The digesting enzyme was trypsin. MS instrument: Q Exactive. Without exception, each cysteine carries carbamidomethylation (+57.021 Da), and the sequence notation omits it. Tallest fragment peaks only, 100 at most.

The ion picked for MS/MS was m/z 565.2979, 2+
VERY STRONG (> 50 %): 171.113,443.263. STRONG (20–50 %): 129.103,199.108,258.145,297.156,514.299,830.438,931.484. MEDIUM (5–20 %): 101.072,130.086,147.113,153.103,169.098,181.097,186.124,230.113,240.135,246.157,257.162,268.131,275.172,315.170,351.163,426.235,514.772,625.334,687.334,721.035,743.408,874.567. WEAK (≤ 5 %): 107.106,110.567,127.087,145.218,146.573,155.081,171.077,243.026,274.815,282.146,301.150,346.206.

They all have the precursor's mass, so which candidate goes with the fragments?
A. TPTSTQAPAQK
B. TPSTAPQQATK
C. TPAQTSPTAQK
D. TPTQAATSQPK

TPTSTQAPAQK (A).

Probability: 99%
Explained peaks:
| m/z | ion |
|---|---|
| 101.072 | immonium Q |
| 129.103 | y_1-H2O |
| 130.086 | y_1-NH3 |
| 147.113 | y_1 |
| 169.098 | int. AP |
| 171.113 | a_2 |
| 181.097 | b_2-H2O |
| 199.108 | b_2 |
| 230.113 | int. TQ |
| 240.135 | int. APA |
| 257.162 | y_2-H2O |
| 258.145 | y_2-NH3 |
| 275.172 | y_2 |
| 282.146 | b_3-H2O |
| 297.156 | int. QAP |
| 301.150 | int. TQA |
| 346.206 | y_3 |
| 426.235 | y_4-NH3 |
| 443.263 | y_4 |
| 514.299 | y_5 |
| 514.772 | y_10(2+) |
| 625.334 | y_6-NH3 |
| 687.334 | b_7 |
| 743.408 | y_7 |
| 830.438 | y_8 |
| 931.484 | y_9 |